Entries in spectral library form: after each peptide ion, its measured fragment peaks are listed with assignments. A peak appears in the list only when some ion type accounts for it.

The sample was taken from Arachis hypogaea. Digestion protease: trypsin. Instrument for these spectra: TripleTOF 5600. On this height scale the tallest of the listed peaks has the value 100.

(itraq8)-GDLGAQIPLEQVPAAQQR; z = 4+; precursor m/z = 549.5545
477.261,100 = b2
846.470,57 = b6
647.361,45 = b4
502.276,43 = y4
175.116,31 = y1
286.153,21 = y2-17
769.426,20 = y7
718.416,17 = b5
590.335,16 = b3
818.469,14 = a6
1026.531,13 = y9
303.181,12 = y2
653.340,10 = y6-17
Est. probability: 99%

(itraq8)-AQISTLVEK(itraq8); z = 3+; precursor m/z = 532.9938
504.306,100 = b2
376.247,65 = b1
580.355,39 = y2
451.315,37 = y1
787.465,29 = b5-18
617.395,24 = b3
679.434,17 = y3
305.211,13 = intact tag
686.415,12 = b4-18
704.421,10 = b4
476.313,9 = a2
562.347,8 = y2-18
918.560,8 = b6
805.459,7 = b5
201.123,5 = internal-IS
348.253,5 = a1
183.112,4 = internal-IS-18
890.554,3 = a6
777.477,3 = a5
589.403,2 = a3
893.556,2 = y5
900.532,2 = b6-18
388.242,2 = y4-17^2
Est. probability: 99%

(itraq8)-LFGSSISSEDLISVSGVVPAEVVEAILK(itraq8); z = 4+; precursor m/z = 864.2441
451.317,100 = y1
564.397,70 = y2
1327.679,64 = b10
298.140,50 = internal-PAE
418.296,47 = b1
397.211,39 = internal-VPAE
1372.821,33 = y10
909.551,30 = b6
877.561,30 = y5
244.131,30 = internal-VSG
748.517,28 = y4
677.486,27 = y3
496.279,26 = internal-PAEVV
796.461,25 = b5
976.638,24 = y6
565.363,20 = b2
1440.750,19 = b11
305.211,16 = intact tag
709.416,14 = b4
891.532,13 = b6-18
778.432,13 = b5-18
1212.661,12 = b9
996.561,11 = b7
1065.601,11 = b8-18
622.397,10 = b3
1075.717,10 = y7
1471.892,10 = y11
1553.835,10 = b12
686.928,9 = y10^2
Est. probability: 99%